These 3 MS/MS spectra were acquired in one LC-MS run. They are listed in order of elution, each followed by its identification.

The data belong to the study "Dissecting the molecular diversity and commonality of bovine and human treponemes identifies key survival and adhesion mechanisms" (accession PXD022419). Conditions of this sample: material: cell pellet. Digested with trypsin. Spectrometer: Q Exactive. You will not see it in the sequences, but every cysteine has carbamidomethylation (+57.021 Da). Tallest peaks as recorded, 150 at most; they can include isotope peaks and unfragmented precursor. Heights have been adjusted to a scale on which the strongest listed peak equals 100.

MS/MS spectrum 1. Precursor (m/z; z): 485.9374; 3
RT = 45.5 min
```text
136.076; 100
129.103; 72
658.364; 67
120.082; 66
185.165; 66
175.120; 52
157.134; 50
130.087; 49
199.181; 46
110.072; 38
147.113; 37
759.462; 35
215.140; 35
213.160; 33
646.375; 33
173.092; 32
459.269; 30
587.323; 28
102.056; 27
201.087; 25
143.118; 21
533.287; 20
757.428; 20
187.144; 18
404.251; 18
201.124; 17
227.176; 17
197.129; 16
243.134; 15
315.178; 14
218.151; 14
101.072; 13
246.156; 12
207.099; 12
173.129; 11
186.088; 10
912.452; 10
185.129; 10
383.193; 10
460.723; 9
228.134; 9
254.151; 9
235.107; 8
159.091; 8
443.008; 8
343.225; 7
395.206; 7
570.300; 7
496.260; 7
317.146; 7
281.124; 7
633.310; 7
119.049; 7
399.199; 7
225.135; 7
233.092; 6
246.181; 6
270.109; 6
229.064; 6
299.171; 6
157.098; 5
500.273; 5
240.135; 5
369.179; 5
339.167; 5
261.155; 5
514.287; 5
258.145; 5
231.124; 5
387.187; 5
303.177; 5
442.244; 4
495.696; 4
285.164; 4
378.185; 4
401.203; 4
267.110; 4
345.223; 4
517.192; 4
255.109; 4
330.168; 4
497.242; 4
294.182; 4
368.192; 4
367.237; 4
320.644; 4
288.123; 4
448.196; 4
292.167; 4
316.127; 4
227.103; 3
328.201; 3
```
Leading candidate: AELNASLVAQNVAR, probability 0.99
Mods: none; Monoisotopic mass: 1454.7841 Da
Assigned peaks:
658.364  y6
175.120  y1
173.092  a2
459.269  y4
587.323  y5
102.056  imm(E)
201.087  b2
757.428  y7
101.072  imm(Q)
246.156  y2
570.300  y5-17
442.244  y4-17
345.223  y3
328.201  y3-17

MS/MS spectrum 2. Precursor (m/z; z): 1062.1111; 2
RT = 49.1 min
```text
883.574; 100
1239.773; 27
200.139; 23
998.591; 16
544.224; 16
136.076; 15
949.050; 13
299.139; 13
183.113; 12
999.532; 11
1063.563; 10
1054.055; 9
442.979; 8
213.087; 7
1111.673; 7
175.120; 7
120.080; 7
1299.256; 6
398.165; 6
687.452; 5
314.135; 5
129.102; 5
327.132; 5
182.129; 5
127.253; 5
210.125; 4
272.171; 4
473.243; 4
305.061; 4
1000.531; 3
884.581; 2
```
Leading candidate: QVPDTTEIKLDPVKGTLIR, probability 0.90
Mods: none; Monoisotopic mass: 2122.1998 Da
Assigned peaks:
883.574  y8
1239.773  y11
200.139  a2
998.591  y9
544.224  internal PDTTE
213.087  internal PD
1111.673  y10
175.120  y1
687.452  y6
314.135  internal PDT
210.125  b2-18
884.581  y8 13C

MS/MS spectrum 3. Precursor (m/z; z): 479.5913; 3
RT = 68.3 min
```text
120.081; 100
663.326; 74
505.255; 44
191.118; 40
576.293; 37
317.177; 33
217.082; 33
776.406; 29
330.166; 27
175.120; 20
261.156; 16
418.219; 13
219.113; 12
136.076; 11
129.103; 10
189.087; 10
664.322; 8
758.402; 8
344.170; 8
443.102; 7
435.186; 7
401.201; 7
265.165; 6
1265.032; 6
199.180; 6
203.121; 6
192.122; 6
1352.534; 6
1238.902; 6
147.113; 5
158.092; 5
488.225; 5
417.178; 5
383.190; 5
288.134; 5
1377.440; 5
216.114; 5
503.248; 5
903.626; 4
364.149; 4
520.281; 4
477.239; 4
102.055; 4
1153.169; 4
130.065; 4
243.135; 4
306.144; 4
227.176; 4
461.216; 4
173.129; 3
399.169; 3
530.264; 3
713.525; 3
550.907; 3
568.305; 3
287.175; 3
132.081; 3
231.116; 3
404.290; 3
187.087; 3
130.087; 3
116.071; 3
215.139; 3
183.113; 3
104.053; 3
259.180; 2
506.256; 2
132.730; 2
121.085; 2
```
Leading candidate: AFSELILSASGWR, probability 0.99
Mods: none; Monoisotopic mass: 1435.7460 Da
Assigned peaks:
120.081  imm(F)
663.326  y6
505.255  y4
191.118  a2
576.293  y5
217.082  internal SE
776.406  y7
330.166  internal SEL
175.120  y1
418.219  y3
219.113  b2
189.087  internal SE-28
758.402  y7-18
344.170  y2-17
435.186  b4
401.201  y3-17
199.180  internal LI-28
192.122  a2 13C
158.092  y1-17
488.225  y4-17
417.178  b4-18
288.134  b3-18
364.149  internal FSE
102.055  imm(E)
243.135  internal EL
306.144  b3
227.176  internal LI
530.264  b5-18
215.139  internal EL-28
506.256  y4 13C
121.085  imm(F) 13C